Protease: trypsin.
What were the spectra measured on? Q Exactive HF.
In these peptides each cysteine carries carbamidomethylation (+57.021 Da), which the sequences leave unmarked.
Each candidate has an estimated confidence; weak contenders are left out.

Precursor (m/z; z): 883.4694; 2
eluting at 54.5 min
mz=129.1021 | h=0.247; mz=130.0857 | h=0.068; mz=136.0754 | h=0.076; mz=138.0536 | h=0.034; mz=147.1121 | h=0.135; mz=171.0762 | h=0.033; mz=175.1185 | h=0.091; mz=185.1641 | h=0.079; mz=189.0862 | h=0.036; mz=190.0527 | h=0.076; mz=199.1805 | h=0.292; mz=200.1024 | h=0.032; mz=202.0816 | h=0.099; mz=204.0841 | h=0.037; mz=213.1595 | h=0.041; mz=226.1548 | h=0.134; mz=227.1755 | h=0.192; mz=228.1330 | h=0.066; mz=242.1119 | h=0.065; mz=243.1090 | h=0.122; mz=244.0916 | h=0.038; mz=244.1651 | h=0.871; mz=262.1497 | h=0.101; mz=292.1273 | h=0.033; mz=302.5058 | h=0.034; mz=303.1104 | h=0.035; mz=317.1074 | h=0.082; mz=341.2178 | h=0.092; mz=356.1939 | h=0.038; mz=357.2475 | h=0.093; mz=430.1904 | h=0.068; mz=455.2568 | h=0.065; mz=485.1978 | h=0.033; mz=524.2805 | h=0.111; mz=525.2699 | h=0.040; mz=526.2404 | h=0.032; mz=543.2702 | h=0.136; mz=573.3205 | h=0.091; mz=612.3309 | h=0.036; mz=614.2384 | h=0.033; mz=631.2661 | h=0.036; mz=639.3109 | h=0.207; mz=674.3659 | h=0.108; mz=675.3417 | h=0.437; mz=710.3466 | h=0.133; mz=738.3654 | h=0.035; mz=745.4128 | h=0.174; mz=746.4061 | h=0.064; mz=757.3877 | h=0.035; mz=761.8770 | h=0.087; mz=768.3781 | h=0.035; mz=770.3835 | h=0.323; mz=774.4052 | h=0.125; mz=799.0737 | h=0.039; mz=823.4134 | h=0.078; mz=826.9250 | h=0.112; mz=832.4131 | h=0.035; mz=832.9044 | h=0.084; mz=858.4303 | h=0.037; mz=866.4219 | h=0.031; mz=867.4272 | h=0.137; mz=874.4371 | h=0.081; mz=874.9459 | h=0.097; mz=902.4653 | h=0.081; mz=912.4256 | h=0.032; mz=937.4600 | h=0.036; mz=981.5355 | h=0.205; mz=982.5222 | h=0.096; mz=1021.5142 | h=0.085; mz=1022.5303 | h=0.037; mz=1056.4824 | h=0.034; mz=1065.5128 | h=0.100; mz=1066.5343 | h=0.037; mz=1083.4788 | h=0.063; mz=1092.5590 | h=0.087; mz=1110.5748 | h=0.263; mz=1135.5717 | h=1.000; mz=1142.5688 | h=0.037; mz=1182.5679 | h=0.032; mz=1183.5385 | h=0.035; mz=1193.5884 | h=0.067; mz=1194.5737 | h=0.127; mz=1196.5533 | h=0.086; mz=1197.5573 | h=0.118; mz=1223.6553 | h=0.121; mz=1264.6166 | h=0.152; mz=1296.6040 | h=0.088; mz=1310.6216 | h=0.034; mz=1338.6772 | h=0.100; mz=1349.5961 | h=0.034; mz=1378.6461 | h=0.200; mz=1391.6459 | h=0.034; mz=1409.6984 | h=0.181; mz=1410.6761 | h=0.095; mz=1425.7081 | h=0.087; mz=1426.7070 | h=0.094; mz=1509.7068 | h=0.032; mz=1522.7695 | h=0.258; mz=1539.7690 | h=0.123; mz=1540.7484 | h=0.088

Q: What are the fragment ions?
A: 147.1121 [y1 +K] | 244.1651 [y2 +P] | 357.2475 [y3 +L] | 573.3205 [y5 +SE] | 674.3659 [y6 +T] | 745.4128 [y7 +A] | 981.5355 [y9 +VH] | 1110.5748 [y10 +E] | 1223.6553 [y11 +L] | 612.3309 [y11++] | 1338.6772 [y12 +D] | 1425.7081 [y13 +S] | 1539.7690 [y14 +N] | 770.3835 [y14++] | 826.9250 [y15++ +L] | 227.1755 [b2 +LL] | 341.2178 [b3 +N] | 543.2702 [b5 +SD] | 1021.5142 [b9] | 1092.5590 [b10 +A] | 1409.6984 [b13 +TSE] | 1522.7695 [b14 +L] | 761.8770 [b14++] | 129.1021 [y1-H2O] | 130.0857 [y1-NH3] | 226.1548 [y2-H2O] | 525.2699 [b5-H2O] | 526.2404 [b5-NH3] | 768.3781 [b7-NH3] | 199.1805 [a2] | 874.9459 [precursor-NH3++] | 202.0816 [int. NS] | 228.1330 [int. LN] | 317.1074 [int. NSD] | 430.1904 [int. LNSD] | 1426.7070 [y13 iso1]

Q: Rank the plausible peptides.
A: LLNSDLEVHATSELPK
Match confidence: 0.99
Also possible: none close
Probable second peptide in the scan: TSAQNEPTNLADYVSR, 2+, precursor 883.42. Ions: 175.1185 [y1] | 189.0862 [b2] | 262.1497 [y2] | 524.2805 [y4] | 631.2661 [b6] | 639.3109 [y5] | 710.3466 [y6] | 1135.5717 [y10] | 1264.6166 [y11] | 1378.6461 [y12]